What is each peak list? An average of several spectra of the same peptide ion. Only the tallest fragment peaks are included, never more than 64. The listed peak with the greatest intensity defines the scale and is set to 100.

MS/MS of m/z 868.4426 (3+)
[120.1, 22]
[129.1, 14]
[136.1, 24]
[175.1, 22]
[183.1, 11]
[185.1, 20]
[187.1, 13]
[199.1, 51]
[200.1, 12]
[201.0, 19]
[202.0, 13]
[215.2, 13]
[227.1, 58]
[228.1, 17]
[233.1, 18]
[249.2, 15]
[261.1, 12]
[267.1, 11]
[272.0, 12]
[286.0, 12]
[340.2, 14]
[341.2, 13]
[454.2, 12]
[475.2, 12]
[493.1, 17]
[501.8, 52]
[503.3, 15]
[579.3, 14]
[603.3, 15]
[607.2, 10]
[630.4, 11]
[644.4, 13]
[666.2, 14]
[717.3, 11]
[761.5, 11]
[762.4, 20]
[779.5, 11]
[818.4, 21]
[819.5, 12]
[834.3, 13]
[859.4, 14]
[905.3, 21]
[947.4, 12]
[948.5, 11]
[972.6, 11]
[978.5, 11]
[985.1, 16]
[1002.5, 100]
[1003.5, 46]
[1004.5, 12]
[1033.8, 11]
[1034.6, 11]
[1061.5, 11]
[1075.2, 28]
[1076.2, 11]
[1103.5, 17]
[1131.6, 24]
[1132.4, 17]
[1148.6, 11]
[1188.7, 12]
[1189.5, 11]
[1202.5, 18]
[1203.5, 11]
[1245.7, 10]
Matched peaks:
175.1 → y1 +R
603.3 → y5
717.3 → y6 +N
818.4 → y7 +T
905.3 → y8 +S
1002.5 → y9 +P
501.8 → y9^2
1131.6 → y10 +E
1202.5 → y11 +A
1075.2 → y19^2
1245.7 → y22^2 +LIN(deam)
227.1 → b2 +LL
340.2 → b3 +I
947.4 → b8
199.1 → a2
819.5 → y7 iso1
1003.5 → y9 iso1
1203.5 → y11 iso1
Assignment: LLIN(deam)PEEHPMLIAEPSTNTAQQR (confident, 98%)
Modified residues: deamidation on N4; Formula: C112H183N31O38S; Calculated monoisotopic mass: 2602.3061 Da; Bonds covered: 13 of 22

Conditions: The analysed material came from Zea mays. Fragmentation: HCD. MS2 resolution: low (0.5 m/z tolerance).